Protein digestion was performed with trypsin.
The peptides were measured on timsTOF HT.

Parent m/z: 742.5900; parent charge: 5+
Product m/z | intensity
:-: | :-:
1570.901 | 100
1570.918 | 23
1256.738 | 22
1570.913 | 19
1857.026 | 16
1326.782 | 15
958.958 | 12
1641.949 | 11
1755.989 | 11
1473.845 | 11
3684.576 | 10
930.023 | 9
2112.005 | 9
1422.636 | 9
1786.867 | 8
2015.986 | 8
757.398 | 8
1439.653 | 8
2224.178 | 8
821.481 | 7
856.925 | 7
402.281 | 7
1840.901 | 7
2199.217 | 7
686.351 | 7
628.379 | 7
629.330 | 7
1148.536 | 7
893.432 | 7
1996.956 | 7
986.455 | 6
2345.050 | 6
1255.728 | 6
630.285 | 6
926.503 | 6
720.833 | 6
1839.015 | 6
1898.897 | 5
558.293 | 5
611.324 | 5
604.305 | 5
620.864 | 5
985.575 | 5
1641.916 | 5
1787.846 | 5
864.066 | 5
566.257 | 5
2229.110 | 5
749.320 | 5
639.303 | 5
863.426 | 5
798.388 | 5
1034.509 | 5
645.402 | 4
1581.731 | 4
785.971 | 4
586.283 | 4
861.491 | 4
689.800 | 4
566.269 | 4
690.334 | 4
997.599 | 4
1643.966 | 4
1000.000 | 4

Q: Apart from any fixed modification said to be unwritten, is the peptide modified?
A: Modifications to report: none.

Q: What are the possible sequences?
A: QLTFNTQSNNQYAAGTLTNAPFAPIALTDKDKVR
Assignment confidence: 99%

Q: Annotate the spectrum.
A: y14 1570.90, y17 1857.03, y12 1326.78, y16 1755.99, y13 1473.85, b12-NH3 1422.64, b12 1439.65, y15^2+ 821.48, y3 402.28, y21 2199.22, y11^2+ 628.38, b10 1148.54, y11 1255.73, y17-H2O 1839.02, b5 604.31, y18^2+ 985.58, y15 1641.92, b9 1034.51, y5 645.40, b14 1581.73, y7 861.49